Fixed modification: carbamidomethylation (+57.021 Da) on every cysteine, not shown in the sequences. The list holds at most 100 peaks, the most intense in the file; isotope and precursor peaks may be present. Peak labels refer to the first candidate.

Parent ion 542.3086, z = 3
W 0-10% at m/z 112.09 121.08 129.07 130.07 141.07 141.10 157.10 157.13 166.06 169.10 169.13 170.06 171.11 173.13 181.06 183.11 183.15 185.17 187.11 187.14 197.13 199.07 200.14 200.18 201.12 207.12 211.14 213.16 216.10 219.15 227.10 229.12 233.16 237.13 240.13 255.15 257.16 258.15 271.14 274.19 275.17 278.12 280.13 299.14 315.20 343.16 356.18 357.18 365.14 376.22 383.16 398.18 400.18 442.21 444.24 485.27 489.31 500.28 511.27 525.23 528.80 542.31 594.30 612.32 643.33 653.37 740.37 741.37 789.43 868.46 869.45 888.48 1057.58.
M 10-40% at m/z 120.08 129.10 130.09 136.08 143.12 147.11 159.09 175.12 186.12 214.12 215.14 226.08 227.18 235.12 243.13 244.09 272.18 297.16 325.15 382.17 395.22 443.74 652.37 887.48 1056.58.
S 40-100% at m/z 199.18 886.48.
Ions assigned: 147.11 [y1 +K] | 275.17 [y2 +Q] | 376.22 [y3 +T] | 489.31 [y4 +L] | 652.37 [y5 +Y] | 789.43 [y6 +H] | 395.22 [y6++] | 886.48 [y7 +P] | 443.74 [y7++] | 500.28 [y8++ +I] | 1056.58 [y9 +G] | 528.80 [y9++] | 227.18 [b2 +LI] | 129.10 [y1-H2O] | 130.09 [y1-NH3] | 257.16 [y2-H2O] | 258.15 [y2-NH3] | 868.46 [y7-H2O] | 869.45 [y7-NH3] | 199.18 [a2] | 542.31 [precursor+++] | 271.14 [internal-NVG] | 357.18 [internal-IEN] | 398.18 [internal-PHY] | 511.27 [internal-IPHY] | 612.32 [internal-PHYLT] | 740.37 [internal-PHYLTQ] | 136.08 [Imm-Y] | 200.18 [a2 isotope] | 444.24 [y7++ isotope] | 653.37 [y5 isotope] | 741.37 [internal-PHYLTQ isotope] | 887.48 [y7 isotope] | 1057.58 [y9 isotope]
Best candidate: LIENVGIPHYLTQK
Confidence: 0.99
Molecular formula: C75H121N19O21
Intensity explained: 50%
Bonds covered: 10 of 13
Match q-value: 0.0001
Organism: Caenorhabditis elegans
Measured neutral mass: 1623.904 Da

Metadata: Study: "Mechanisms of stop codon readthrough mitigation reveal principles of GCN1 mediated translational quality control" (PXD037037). Organisms in this study: Caenorhabditis elegans and Homo sapiens. Digestion enzyme: trypsin. Instrument and fragmentation method: Q Exactive HF, HCD.